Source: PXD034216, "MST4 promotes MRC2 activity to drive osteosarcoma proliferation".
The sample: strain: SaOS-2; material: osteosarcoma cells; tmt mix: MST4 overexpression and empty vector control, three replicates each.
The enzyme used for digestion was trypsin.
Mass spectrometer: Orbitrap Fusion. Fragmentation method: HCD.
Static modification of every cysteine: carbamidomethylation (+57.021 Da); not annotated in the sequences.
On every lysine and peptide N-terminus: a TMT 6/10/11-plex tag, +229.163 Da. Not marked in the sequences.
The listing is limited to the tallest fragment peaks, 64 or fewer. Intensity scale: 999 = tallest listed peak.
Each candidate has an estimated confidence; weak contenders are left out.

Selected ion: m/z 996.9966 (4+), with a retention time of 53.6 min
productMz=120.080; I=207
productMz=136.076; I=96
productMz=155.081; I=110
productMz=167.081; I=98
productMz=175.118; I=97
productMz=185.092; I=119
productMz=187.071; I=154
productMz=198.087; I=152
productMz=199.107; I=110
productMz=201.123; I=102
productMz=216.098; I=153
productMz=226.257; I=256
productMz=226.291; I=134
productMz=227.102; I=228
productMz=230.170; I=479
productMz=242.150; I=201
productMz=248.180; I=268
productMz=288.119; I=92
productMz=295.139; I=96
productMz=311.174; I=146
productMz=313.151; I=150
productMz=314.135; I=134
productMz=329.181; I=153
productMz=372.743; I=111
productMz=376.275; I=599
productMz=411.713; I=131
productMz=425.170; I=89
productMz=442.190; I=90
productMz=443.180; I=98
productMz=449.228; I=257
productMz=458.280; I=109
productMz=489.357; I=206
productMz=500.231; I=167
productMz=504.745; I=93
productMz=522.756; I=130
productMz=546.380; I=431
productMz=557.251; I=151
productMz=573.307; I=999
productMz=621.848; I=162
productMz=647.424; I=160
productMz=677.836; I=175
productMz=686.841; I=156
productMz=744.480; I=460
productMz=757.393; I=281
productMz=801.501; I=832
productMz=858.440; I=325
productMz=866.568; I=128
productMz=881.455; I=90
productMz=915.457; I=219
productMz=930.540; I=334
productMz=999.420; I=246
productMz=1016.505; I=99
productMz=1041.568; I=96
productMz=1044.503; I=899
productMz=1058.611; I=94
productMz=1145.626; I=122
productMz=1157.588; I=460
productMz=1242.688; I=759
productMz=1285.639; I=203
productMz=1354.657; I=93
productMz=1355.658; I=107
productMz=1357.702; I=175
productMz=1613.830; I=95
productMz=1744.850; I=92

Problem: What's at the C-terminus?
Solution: Lysine (K)

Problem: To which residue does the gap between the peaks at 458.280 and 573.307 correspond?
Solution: The residue matching the gap of 115.027 is aspartate (D), residue mass 115.027.

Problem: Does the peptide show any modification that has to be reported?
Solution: None to report.

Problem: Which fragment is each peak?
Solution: y1 +K at 376.275; y2 +L at 489.357; y3 +G at 546.380; y4 +T at 647.424; y5 +P at 744.480; y5(2+) at 372.743; y6 +G at 801.501; y7 +E at 930.540; y8 +Q at 1058.611; y9 +S at 1145.626; y10 +P at 1242.688; y10(2+) at 621.848; y11 +D at 1357.702; b2 +EV at 458.280; b3 +D at 573.307; b5 +PS at 757.393; b6 +T at 858.440; b7 +G at 915.457; b8 +E at 1044.503; b9 +L at 1157.588; b10 +Q at 1285.639; b13 +SLQ at 1613.830; b14 +M at 1744.850; y8-NH3 at 1041.568; b11-H2O at 1354.657; b11-NH3 at 1355.658; a8 at 1016.505; internal GP at 155.081; internal PS-H2O at 167.081; internal PS at 185.092; internal GE at 187.071; internal QS-H2O at 198.087; internal PT at 199.107; internal SL at 201.123; internal QS at 216.098; internal PE at 227.102; internal LQ at 242.150; internal TGE at 288.119; internal PSQ-H2O at 295.139; internal PSQ at 313.151; internal PES at 314.135; internal LQS at 329.181; internal PSQE at 442.190; internal PESE at 443.180; internal PSSLD at 500.231; tag ion at 230.170

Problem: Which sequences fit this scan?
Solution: EVDPSTGELQSLQMPESEGPSSLDPSQEGPTGLK [99%]

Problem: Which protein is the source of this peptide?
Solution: Sequestosome-1 (SQSTM1, Q13501), residues 345 to 378.